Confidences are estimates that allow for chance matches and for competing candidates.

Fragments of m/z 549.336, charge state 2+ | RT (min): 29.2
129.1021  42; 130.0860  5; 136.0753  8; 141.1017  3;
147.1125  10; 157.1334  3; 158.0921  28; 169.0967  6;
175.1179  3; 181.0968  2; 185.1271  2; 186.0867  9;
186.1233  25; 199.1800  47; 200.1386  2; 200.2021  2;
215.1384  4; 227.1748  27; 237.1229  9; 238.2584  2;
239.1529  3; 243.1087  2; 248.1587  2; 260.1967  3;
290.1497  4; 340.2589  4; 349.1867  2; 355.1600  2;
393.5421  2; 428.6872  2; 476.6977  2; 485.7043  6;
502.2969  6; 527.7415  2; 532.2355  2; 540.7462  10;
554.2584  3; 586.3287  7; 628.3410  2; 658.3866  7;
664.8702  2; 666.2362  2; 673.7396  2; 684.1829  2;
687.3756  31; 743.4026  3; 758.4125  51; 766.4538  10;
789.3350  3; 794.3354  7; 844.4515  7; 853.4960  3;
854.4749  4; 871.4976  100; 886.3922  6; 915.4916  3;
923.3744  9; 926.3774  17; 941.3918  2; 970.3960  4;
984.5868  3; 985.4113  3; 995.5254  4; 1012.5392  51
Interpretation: IILATGERPK, 0.99
Formula: C49H88N14O14 | Calculated monoisotopic mass: 1096.6604 Da | Explained intensity: 53% | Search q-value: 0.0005 | Precursor neutral mass: 1096.657 Da | Residues the ladder does not order: G6-P9
Marked peaks:
  129.1021 y1-H2O
  130.0860 y1-NH3
  147.1125 y1
  157.1334 internal LA-CO
  185.1271 internal LA
  199.1800 a2
  227.1748 b2
  340.2589 b3
  586.3287 y5
  687.3756 y6
  758.4125 y7
  854.4749 y8-NH3
  871.4976 y8
  984.5868 y9

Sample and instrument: Material from Schistosoma mansoni was analysed. Experimental condition: material: esophageal fragment of adult worm; time: adult, 45 days after mouse infection. Proteins were subjected to digestion with trypsin. Note that the instrument was Q Exactive HF.